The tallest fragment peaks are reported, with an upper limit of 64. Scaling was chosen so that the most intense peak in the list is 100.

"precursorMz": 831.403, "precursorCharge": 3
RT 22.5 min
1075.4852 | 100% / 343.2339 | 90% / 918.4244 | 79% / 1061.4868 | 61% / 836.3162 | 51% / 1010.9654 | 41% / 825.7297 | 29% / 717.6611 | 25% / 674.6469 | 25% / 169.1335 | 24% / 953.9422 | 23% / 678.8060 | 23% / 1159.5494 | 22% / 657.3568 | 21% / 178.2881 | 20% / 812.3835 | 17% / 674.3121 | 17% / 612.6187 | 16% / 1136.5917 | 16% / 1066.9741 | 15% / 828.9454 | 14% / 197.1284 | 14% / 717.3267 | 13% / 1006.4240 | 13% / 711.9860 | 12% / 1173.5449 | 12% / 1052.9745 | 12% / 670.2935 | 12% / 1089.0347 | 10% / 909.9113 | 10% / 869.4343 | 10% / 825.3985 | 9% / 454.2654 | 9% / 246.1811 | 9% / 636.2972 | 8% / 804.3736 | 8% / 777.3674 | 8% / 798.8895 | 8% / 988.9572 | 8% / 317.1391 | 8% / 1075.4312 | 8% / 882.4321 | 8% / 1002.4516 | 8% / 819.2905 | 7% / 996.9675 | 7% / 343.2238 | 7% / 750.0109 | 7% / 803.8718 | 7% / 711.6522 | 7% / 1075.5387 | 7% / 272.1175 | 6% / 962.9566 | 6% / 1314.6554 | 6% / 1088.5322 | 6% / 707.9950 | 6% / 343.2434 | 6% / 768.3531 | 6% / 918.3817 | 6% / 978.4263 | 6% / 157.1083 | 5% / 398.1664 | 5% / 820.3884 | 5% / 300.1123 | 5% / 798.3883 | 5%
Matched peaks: 246.1811 -> y_2; 343.2339 -> y_3; 657.3568 -> y_6; 869.4343 -> y_8; 1136.5917 -> y_11; 828.9454 -> y_16^2; 1088.5322 -> y_20^2; 317.1391 -> b_2; 836.3162 -> b_6; 1006.4240 -> b_8; 678.8060 -> b_11^2; 812.3835 -> b_14^2; 918.4244 -> b_16^2; 953.9422 -> b_17^2; 1010.9654 -> b_18^2; 1075.4852 -> b_19^2; 1173.5449 -> b_21^2; 454.2654 -> y_4-H2O; 1159.5494 -> y_21-H2O^2; 300.1123 -> b_2-NH3; 819.2905 -> b_6-NH3; 670.2935 -> b_11-NH3^2; 768.3531 -> b_13-NH3^2; 803.8718 -> b_14-NH3^2; 909.9113 -> b_16-NH3^2; 1002.4516 -> b_18-NH3^2; 1066.9741 -> b_19-NH3^2; 978.4263 -> a_8; 825.3985 -> parent-H2O^3; 825.7297 -> parent-NH3^3; 169.1335 -> internal-PV-CO; 197.1284 -> internal-PV; 398.1664 -> internal-PDAN; 804.3736 -> b_14-NH3^2 iso1; 1089.0347 -> y_20^2 iso1
Proposed peptide: RC[+57.0215]PFC[+57.0215]DVAHGRPVAPDANEPVK (99%)
PTMs: carbamidomethylation on C2 and carbamidomethylation on C5
Calculated mass: 2491.1849 Da
Backbone bonds with an ion: 11 of 21
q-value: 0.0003
Taxon: Escherichia coli
Stretches of unproven order: R1-C2, P3-D6, V7-A8, H9-R11, P12-A14, P15-D16

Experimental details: organism=Escherichia coli. Anti-FLAG pulldown with TEV elution; sulfo-SDA crosslinking (50-1000 µM) with UV stimulation at 365 nm; LysC/trypsin digestion; Superdex peptide SEC fractionation; nanoLC on 50 cm EASY-Spray C18; Orbitrap Fusion Lumos DDA with HCD; xiSEARCH. Proteolysis: trypsin. Run on Orbitrap Fusion Lumos.